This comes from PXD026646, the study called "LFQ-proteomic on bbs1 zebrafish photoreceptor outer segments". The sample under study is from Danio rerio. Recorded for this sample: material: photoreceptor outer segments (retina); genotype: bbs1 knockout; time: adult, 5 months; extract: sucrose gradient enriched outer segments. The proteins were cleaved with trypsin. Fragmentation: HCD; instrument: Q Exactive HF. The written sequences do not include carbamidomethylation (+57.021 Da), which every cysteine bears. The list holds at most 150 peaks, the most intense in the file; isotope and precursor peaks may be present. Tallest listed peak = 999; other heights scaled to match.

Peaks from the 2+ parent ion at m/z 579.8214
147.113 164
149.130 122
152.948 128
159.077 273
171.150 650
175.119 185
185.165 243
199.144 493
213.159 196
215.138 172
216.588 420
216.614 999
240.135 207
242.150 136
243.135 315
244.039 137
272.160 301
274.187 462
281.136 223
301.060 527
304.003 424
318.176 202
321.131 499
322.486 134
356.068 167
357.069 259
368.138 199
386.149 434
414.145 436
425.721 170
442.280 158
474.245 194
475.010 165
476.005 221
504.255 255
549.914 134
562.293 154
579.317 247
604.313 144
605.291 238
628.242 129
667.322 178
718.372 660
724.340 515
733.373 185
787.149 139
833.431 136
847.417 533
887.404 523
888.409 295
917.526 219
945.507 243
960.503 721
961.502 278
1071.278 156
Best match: VVIEITDDVR - high
Calculated mass: 1157.6292 Da
Source protein: Interphotoreceptor matrix proteoglycan 2 (impg2b, A0A8M3B5Q4)
Location: 1022-1031
Protein's organism: Danio rerio
Residues whose order the peaks leave open: T6-D8
What each peak is: a2 171.150 | y1 175.119 | b2 199.144 | y2 274.187 | y5 605.291 | y6 718.372 | y7 847.417 | y8 960.503 | y8 isotope 961.502
Likely also present: TGLYGYWGNK (2+, m/z 579.78): y1 147.113 | b2 159.077 | b3 272.160 | y3 318.176 | y4 504.255 | y5 667.322 | y6 724.340 | y7 887.404